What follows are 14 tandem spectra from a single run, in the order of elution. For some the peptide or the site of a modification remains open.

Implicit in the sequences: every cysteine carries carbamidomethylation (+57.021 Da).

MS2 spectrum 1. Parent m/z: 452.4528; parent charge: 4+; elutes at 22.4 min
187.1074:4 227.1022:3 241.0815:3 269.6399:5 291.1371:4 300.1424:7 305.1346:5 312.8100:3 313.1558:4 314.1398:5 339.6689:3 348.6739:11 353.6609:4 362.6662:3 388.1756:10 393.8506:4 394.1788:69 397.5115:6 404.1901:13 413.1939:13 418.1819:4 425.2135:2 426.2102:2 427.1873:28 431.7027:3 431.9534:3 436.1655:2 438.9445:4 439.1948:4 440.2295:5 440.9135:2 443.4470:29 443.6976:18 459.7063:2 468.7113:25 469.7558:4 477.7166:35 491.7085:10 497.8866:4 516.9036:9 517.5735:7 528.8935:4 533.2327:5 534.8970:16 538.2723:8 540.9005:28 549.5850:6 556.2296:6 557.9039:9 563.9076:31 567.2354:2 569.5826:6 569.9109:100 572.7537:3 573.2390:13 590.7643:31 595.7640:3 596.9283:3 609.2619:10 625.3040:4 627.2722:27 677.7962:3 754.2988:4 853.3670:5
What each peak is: 538.2723 [y4], 269.6399 [y4^2], 625.3040 [y5 +S], 313.1558 [y5^2], 348.6739 [y6^2 +A], 413.1939 [y7^2 +E], 477.7166 [y8^2 +E], 590.7643 [y10^2 +PE], 394.1788 [y10^3], 677.7962 [y12^2 +SS], 497.8866 [y13^3 +H], 540.9005 [y14^3 +E], 569.9109 [y15^3 +S], 187.1074 [b2 +VS], 627.2722 [b6], 314.1398 [b6^2], 362.6662 [b7^2 +P], 853.3670 [b8 +E], 427.1873 [b8^2], 491.7085 [b9^2 +E], 556.2296 [b10^2 +E], 339.6689 [y6-18^2], 404.1901 [y7-18^2], 468.7113 [y8-18^2], 533.2327 [y9-18^2], 609.2619 [b6-18], 305.1346 [b6-18^2], 353.6609 [b7-18^2], 418.1819 [b8-18^2], 227.1022 [int PE]
Peptide candidates:
1. VSEHSSPEEEASPHQ[Deamidated]R (prob. 90%)

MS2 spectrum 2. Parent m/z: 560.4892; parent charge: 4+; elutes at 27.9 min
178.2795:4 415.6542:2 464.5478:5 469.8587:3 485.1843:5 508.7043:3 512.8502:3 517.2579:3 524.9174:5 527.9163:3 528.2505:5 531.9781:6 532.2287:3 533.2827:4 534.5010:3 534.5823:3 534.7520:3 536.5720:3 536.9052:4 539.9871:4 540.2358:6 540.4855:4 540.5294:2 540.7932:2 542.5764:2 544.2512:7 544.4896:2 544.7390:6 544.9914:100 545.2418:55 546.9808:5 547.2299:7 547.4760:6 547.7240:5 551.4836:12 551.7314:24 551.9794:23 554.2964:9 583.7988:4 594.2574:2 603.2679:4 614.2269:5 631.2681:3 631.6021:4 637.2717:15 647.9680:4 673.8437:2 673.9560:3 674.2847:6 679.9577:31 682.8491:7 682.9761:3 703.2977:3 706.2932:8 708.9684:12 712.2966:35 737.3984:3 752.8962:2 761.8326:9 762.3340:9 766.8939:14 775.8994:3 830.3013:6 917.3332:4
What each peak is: 485.1843 [y3 +M[Oxidation]M[Dioxidation]R], 614.2269 [y4 +E], 830.3013 [y6 +SE], 415.6542 [y6^2], 917.3332 [y7 +S], 508.7043 [y8^2 +V], 594.2574 [y14^3], 637.2717 [y15^3 +E], 679.9577 [y16^3 +Q], 708.9684 [y17^3 +S], 531.9781 [y17^4], 542.5764 [b14^3], 603.2679 [b10-18^2], 544.4896 [precursor-64^4], 532.2287 [y17^4 isotope], 544.7390 [precursor-64^4 isotope]
Peptide candidates:
1. NSQEDLQDRHVSSEEM[Oxidation]M[Dioxidation]R (prob. 90%)

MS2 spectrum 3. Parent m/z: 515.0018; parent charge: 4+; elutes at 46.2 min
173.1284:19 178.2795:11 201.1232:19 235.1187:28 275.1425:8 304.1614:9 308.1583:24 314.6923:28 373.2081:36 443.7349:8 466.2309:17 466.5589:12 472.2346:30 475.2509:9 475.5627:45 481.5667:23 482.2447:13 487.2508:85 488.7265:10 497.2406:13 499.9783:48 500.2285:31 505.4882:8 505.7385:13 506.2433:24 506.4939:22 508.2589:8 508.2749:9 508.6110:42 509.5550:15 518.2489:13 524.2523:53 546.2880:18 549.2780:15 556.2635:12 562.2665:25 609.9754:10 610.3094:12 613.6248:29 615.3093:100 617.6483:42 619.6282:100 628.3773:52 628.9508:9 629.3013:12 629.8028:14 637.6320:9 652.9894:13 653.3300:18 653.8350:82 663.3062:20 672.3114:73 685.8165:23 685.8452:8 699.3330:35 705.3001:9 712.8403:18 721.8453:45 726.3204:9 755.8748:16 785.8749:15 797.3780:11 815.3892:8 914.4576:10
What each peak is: 373.2081 [y3 +PEK], 487.2508 [y4 +N], 615.3093 [y5 +Q], 308.1583 [y5^2], 619.6282 [y16^3], 201.1232 [b2 +TV], 672.3114 [b12^2], 721.8453 [b13^2 +V], 481.5667 [b13^3], 785.8749 [b14^2 +Q], 524.2523 [b14^3], 562.2665 [b15^3 +N], 637.6320 [b17^3 +PE], 663.3062 [b12-18^2], 712.8403 [b13-18^2], 173.1284 [a2]
Peptide candidates:
1. TVPERFH[Oxidation]CVGGSVQNPEK (prob. 20%)
2. TVP[Oxidation]ERFHCVGGSVQNPEK (prob. 15%)
The peaks do not settle the modification site.

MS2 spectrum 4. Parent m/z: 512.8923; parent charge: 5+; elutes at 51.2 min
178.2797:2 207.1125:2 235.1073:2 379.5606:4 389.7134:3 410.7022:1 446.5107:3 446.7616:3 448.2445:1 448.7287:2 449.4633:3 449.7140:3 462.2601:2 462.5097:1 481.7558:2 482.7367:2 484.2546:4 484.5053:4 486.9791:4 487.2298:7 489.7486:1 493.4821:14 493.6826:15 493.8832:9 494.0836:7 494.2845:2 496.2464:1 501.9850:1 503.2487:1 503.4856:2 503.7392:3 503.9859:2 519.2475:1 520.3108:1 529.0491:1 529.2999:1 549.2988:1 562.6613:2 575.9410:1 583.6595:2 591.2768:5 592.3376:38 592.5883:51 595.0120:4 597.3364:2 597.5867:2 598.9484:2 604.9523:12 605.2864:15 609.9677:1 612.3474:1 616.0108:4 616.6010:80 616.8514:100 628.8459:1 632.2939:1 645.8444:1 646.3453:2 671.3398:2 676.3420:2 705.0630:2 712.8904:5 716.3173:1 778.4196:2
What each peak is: no assignments
Peptide candidates: not identified

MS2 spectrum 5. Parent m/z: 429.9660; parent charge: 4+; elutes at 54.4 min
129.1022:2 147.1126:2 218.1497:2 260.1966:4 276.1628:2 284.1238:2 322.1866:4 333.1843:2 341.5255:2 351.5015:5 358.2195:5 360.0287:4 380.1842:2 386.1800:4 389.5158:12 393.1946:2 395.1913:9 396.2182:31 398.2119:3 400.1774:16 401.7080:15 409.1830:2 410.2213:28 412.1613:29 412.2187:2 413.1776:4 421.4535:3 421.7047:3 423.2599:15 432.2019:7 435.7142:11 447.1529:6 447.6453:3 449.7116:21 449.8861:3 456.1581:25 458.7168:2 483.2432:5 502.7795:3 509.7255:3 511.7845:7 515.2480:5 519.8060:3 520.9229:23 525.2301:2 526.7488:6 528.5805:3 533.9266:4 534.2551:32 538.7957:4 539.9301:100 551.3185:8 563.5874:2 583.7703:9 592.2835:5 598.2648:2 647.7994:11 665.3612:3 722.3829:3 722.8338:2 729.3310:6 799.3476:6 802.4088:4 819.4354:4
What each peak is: 147.1126 [y1 +K], 260.1966 [y2 +L], 423.2599 [y3 +Y], 551.3185 [y4 +Q], 276.1628 [y4^2], 665.3612 [y5 +N], 333.1843 [y5^2], 722.3829 [y6 +G], 819.4354 [y7 +P], 410.2213 [y7^2], 398.2119 [y10^3 +HHV], 520.9229 [y14^3], 539.9301 [y15^3 +G], 525.2301 [b6], 799.3476 [b8 +HH], 400.1774 [b8^2], 449.7116 [b9^2 +V], 526.7488 [b11^2 +PG], 351.5015 [b11^3], 583.7703 [b12^2 +N], 389.5158 [b12^3], 647.7994 [b13^2 +Q], 432.2019 [b13^3], 729.3310 [b14^2 +Y], 802.4088 [y7-17], 401.7080 [y7-17^2], 722.8338 [y13-17^2], 129.1022 [a2]
Peptide candidates:
1. VGVN[Ammonia-loss]GDHHVPGNQYLK (prob. 65%)

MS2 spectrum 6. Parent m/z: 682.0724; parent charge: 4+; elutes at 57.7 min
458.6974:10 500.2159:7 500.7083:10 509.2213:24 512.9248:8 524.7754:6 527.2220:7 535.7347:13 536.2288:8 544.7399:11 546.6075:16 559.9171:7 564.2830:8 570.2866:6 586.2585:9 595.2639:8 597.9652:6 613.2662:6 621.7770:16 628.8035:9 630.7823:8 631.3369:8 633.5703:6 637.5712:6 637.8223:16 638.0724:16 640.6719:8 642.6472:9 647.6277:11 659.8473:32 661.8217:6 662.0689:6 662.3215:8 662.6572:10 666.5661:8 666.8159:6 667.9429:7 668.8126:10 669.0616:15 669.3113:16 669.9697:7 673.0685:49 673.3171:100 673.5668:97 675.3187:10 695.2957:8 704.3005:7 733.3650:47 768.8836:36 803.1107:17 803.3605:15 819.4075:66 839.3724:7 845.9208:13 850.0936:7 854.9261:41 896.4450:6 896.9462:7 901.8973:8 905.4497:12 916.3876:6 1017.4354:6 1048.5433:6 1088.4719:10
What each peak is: 1048.5433 [y10], 524.7754 [y10^2], 631.3369 [y12^2 +GR], 659.8473 [y13^2 +G], 733.3650 [y14^2 +M[Oxidation]], 768.8836 [y15^2 +A], 512.9248 [y15^3], 819.4075 [y16^2 +T], 546.6075 [y16^3], 854.9261 [y17^2 +A], 570.2866 [y17^3], 905.4497 [y18^2 +T], 916.3876 [b8], 458.6974 [b8^2], 1017.4354 [b9 +T], 509.2213 [b9^2], 1088.4719 [b10 +A], 544.7399 [b10^2], 595.2639 [b11^2 +T], 630.7823 [b12^2 +A], 704.3005 [b13^2 +M[Oxidation]], 839.3724 [b16^2 +GGR], 559.9171 [b16^3], 845.9208 [y17-18^2], 896.4450 [y18-18^2], 500.2159 [b9-18^2], 500.7083 [b9-17^2], 535.7347 [b10-18^2], 536.2288 [b10-17^2], 586.2585 [b11-18^2], 621.7770 [b12-18^2], 695.2957 [b13-18^2], 896.9462 [y18-18^2 isotope]
Peptide candidates:
1. TRNSN[Deamidated]NNNTATAM[Oxidation]GGRPGSGDLAYLR (prob. 20%)
2. TRN[Deamidated]SNNNNTATAM[Oxidation]GGRPGSGDLAYLR (prob. 20%)
3. TRNSNN[Deamidated]NNTATAM[Oxidation]GGRPGSGDLAYLR (prob. 20%)
4. TRNSNNNN[Deamidated]TATAM[Oxidation]GGRPGSGDLAYLR (prob. 10%)
The peaks do not settle the modification site.

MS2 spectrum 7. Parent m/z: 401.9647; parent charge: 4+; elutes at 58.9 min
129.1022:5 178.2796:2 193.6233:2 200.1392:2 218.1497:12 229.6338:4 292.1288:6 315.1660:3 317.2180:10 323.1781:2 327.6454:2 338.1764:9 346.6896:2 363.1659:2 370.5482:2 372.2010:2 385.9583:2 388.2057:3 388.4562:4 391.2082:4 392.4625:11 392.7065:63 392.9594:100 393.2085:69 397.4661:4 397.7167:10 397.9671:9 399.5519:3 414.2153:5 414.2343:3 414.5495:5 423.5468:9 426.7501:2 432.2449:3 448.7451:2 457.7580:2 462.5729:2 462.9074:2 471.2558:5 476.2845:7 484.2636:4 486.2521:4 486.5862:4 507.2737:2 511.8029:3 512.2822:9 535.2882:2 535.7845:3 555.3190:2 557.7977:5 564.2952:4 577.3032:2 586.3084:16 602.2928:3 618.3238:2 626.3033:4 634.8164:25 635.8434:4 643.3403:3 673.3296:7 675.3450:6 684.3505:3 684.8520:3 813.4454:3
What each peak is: 426.7501 [y7^2], 476.2845 [y8^2 +V], 511.8029 [y9^2 +A], 555.3190 [y10^2 +S], 370.5482 [y10^3], 292.1288 [b6^2], 327.6454 [b7^2 +A], 673.3296 [b13^2], 129.1022 [y1-18], 397.4661 [precursor-18^4]
Peptide candidates:
1. AHEASSAVQ[Deamidated]HVNLLK (prob. 20%)
2. AHEASSAVQHVN[Deamidated]LLK (prob. 20%)
The peaks do not settle the modification site.

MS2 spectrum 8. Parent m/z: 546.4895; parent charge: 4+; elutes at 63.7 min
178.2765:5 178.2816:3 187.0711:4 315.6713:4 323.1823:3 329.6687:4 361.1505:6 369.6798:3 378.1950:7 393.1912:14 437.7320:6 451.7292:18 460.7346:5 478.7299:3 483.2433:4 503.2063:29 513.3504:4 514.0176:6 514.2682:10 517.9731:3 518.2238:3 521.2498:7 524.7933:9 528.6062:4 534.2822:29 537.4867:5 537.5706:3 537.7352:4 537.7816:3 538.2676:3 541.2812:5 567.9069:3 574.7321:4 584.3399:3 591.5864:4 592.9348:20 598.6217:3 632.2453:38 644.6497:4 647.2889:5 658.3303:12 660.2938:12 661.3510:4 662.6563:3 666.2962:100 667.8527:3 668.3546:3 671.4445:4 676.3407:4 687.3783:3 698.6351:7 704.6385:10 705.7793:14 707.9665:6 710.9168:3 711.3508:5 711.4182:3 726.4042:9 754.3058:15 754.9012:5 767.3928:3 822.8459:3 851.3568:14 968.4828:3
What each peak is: 393.1912 [y3 +AM[Oxidation]R], 521.2498 [y5 +GA], 574.7321 [y11^2], 632.2453 [y12^2 +N[Deamidated]], 705.7793 [y13^2 +F], 754.3058 [y14^2 +P], 503.2063 [y14^3], 592.9348 [y16^3 +RI], 647.2889 [y17^3 +Y], 666.2962 [y18^3 +G], 704.6385 [y19^3 +D], 187.0711 [b2 +AD], 676.3407 [b6], 460.7346 [b8^2 +PF], 658.3303 [b6-18], 329.6687 [b6-18^2], 378.1950 [b7-18^2], 451.7292 [b8-18^2], 822.8459 [b15-18^2], 851.3568 [b16-18^2]
Peptide candidates:
1. ADGYRIPFN[Deamidated]SHEGGCGAAM[Oxidation]R (prob. 98%)

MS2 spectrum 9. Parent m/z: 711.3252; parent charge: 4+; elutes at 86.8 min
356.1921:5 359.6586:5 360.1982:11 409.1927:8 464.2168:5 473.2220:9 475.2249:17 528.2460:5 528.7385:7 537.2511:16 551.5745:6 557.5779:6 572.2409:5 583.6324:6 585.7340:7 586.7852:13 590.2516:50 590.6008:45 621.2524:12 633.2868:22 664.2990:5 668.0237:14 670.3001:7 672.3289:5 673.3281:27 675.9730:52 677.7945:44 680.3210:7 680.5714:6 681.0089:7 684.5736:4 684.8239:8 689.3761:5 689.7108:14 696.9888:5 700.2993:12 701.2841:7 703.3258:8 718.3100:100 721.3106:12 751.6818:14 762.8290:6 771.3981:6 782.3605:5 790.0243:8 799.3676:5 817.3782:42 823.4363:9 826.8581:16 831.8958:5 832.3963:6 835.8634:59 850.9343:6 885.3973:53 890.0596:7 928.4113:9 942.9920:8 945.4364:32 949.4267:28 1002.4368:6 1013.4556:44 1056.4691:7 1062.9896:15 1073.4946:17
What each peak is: 360.1982 [y3 +GQR], 475.2249 [y4 +D], 590.2516 [y5 +D], 718.3100 [y6 +Q], 359.6586 [y6^2], 817.3782 [y7 +V], 409.1927 [y7^2], 945.4364 [y8 +Q], 473.2220 [y8^2], 1073.4946 [y9 +Q], 537.2511 [y9^2], 586.7852 [y10^2 +V], 585.7340 [b9^2], 621.2524 [b10^2 +A], 677.7945 [b11^2 +L], 721.3106 [b12^2 +S], 835.8634 [b14^2 +TQ], 557.5779 [b14^3], 885.3973 [b15^2 +V], 590.6008 [b15^3], 949.4267 [b16^2 +Q], 633.2868 [b16^3], 1013.4556 [b17^2 +Q], 675.9730 [b17^3], 1062.9896 [b18^2 +V], 751.6818 [b19^3 +Q], 790.0243 [b20^3 +D], 890.0596 [b23^3 +DGQ], 572.2409 [y5-18], 700.2993 [y6-18], 701.2841 [y6-17], 799.3676 [y7-18], 928.4113 [y8-17], 464.2168 [y8-18^2], 1056.4691 [y9-17], 528.2460 [y9-18^2], 528.7385 [y9-17^2], 762.8290 [b13-18^2], 826.8581 [b14-18^2], 356.1921 [int QVQ]
Peptide candidates:
1. HCAYEH[Oxidation]DIQALSTQVQQVQDDGQR (prob. 35%)
2. H[Oxidation]CAYEHDIQALSTQVQQVQDDGQR (prob. 35%)
The peaks do not settle the modification site.

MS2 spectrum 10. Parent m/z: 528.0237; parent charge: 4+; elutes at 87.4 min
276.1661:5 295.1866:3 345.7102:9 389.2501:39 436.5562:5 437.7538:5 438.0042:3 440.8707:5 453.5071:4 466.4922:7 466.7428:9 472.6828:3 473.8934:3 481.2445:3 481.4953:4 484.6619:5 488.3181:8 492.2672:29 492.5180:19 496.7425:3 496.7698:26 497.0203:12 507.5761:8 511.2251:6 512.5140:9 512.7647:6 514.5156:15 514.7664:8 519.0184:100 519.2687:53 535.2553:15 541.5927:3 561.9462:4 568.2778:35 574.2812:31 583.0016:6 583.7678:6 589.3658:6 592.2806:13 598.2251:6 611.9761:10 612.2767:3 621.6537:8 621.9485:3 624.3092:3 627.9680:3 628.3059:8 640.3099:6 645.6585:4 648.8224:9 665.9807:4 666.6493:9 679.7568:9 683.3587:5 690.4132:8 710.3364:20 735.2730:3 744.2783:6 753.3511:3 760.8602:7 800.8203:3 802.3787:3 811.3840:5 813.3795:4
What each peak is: 276.1661 [y2 +TR], 389.2501 [y3 +L], 488.3181 [y4 +V], 589.3658 [y5 +T], 295.1866 [y5^2], 690.4132 [y6 +T], 345.7102 [y6^2], 612.2767 [b10^2], 440.8707 [b11^3 +P], 710.3364 [b12^2 +V], 473.8934 [b12^3], 760.8602 [b13^2 +T], 507.5761 [b13^3], 811.3840 [b14^2 +T], 574.2812 [b15^3 +V], 611.9761 [b16^3 +L], 645.6585 [b17^3 +T], 802.3787 [b14-18^2]
Peptide candidates:
1. CDLHRLEEGP[Oxidation]PVTTVLTR (prob. 30%)
2. CDLH[Oxidation]RLEEGPPVTTVLTR (prob. 30%)
3. CDLHRLEEGPP[Oxidation]VTTVLTR (prob. 5%)
The peaks do not settle the modification site.

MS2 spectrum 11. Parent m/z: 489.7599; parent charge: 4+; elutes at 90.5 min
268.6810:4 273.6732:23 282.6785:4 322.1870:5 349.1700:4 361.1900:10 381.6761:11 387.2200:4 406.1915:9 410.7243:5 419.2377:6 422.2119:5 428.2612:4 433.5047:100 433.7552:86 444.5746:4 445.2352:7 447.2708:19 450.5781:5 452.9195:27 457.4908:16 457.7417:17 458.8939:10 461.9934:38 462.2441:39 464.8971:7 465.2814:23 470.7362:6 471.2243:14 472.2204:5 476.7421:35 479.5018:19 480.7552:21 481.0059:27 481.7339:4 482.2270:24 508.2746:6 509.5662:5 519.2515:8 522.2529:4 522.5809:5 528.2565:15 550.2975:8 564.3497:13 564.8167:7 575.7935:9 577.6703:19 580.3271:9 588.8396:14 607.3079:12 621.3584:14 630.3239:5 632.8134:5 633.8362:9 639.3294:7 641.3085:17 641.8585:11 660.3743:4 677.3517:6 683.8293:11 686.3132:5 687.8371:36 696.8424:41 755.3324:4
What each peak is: no assignments
Peptide candidates: unidentified

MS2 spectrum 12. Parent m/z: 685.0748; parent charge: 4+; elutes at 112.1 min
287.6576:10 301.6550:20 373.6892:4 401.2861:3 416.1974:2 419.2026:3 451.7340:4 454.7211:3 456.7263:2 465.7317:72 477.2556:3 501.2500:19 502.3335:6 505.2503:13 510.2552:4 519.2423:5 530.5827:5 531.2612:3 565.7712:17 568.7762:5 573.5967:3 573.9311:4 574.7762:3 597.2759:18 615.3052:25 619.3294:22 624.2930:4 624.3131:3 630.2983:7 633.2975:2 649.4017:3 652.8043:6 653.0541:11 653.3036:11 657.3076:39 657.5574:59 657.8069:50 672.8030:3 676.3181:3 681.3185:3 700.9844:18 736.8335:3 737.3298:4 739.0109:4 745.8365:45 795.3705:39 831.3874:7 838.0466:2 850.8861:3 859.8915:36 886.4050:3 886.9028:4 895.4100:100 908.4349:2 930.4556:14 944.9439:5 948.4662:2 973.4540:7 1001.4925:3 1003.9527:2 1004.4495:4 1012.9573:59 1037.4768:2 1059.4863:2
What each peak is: 401.2861 [y3 +ILR], 502.3335 [y4 +T], 649.4017 [y5 +F], 531.2612 [y8^2 +HCD], 624.2930 [y10^2 +GE], 681.3185 [y11^2 +N], 745.8365 [y12^2 +E], 795.3705 [y13^2 +V], 530.5827 [y13^3], 859.8915 [y14^2 +E], 573.5967 [y14^3], 895.4100 [y15^2 +A], 597.2759 [y15^3], 944.9439 [y16^2 +V], 630.2983 [y16^3], 973.4540 [y17^2 +G], 505.2503 [b4], 301.6550 [b5^2 +P], 948.4662 [b8 +W[Trp->Kynurenin]GV], 510.2552 [b9^2 +A], 574.7762 [b10^2 +E], 624.3131 [b11^2 +V], 672.8030 [y11-17^2], 736.8335 [y12-18^2], 850.8861 [y14-18^2], 886.4050 [y15-18^2], 886.9028 [y15-17^2], 1059.4863 [y18-18^2], 831.3874 [b7-18], 416.1974 [b7-18^2], 930.4556 [b8-18], 465.7317 [b8-18^2], 1001.4925 [b9-18], 501.2500 [b9-18^2], 565.7712 [b10-18^2], 615.3052 [b11-18^2], 477.2556 [a4], 573.9311 [y14^3 isotope], 737.3298 [y12-18^2 isotope]
Peptide candidates:
1. GRQYPW[Trp->Kynurenin]GVAEVENGEHCDFTILR (prob. 90%)

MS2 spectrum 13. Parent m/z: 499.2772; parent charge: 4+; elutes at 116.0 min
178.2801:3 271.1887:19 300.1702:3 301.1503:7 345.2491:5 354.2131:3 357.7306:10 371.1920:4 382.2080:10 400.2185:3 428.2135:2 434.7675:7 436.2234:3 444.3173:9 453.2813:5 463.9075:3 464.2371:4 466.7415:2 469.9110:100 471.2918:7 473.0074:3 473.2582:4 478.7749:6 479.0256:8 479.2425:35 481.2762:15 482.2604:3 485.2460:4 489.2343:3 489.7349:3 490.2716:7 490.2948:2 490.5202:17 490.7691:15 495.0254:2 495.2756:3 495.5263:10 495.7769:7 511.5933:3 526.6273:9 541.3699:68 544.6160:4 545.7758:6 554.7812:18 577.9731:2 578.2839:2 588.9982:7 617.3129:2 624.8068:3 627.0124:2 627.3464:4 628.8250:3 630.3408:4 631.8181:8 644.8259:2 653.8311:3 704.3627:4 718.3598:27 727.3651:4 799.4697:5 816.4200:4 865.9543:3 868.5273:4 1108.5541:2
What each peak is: 345.2491 [y3 +VVK], 444.3173 [y4 +V], 541.3699 [y5 +P], 271.1887 [y5^2], 1108.5541 [b9], 554.7812 [b9^2], 653.8311 [b11^2 +PT], 436.2234 [b11^3], 727.3651 [b12^2 +F], 485.2460 [b12^3], 868.5273 [y8-18], 434.7675 [y8-18^2], 489.2343 [b8-18^2], 545.7758 [b9-18^2], 644.8259 [b11-18^2], 718.3598 [b12-18^2], 816.4200 [b14-18^2], 865.9543 [b15-18^2], 495.0254 [precursor-17^4], 489.7349 [b8-18^2 isotope], 495.2756 [precursor-17^4 isotope]
Peptide candidates:
1. PNHREM[Oxidation]LTLPTFPVVVK (prob. 70%)

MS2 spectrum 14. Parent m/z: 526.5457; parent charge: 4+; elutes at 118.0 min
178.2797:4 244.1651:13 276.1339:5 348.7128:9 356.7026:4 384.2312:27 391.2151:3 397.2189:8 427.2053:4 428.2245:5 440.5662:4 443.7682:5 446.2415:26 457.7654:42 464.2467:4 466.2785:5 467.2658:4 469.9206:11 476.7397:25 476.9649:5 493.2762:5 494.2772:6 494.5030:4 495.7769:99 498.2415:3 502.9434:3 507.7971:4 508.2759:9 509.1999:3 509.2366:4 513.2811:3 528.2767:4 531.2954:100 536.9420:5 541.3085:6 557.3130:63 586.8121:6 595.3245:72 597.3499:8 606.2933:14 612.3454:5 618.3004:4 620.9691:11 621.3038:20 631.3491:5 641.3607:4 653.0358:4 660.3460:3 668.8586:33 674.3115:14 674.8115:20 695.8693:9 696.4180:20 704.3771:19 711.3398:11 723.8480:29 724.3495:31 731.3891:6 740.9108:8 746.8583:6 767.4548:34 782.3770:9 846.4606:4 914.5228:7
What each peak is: 467.2658 [y8^2], 495.7769 [y9^2 +G], 531.2954 [y10^2 +A], 595.3245 [y11^2 +Q], 397.2189 [y11^3], 668.8586 [y12^2 +F], 446.2415 [y12^3], 704.3771 [y13^2 +A], 469.9206 [y13^3], 502.9434 [y14^3 +V], 597.3499 [b5], 696.4180 [b6 +V], 348.7128 [b6^2], 767.4548 [b7 +A], 384.2312 [b7^2], 914.5228 [b8 +F], 457.7654 [b8^2], 557.3130 [b10^2 +QA], 586.8121 [y11-17^2], 660.3460 [y12-17^2], 695.8693 [y13-17^2], 513.2811 [b9-17^2], 276.1339 [int FQ]
Peptide candidates:
1. FPRPVVAFQAGSFLASRPR (prob. 90%)

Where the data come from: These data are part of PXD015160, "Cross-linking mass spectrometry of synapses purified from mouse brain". The origin of the sample is Mus musculus. Cross-linking mass spectrometry of mouse hippocampal synaptosomes cross-linked with DSSO to map synaptic protein complexes. Three biologically independent replicates were analysed, each fractionated by strong cation exchange. Synaptosomes cross-linked with 1 mM DSSO, urea denaturation, DTT/iodoacetamide, Lys-C and trypsin digestion, C18 desalting, SCX fractionation; C18 reversed-phase LC, Orbitrap Fusion CID-MS2-MS3-ETD-MS2. Conditions of this sample: material: hippocampal synaptosomes; treatment: DSSO cross-linking. The proteins were cleaved with trypsin. The mass spectrometer used was LTQ Orbitrap, with CID as the fragmentation method.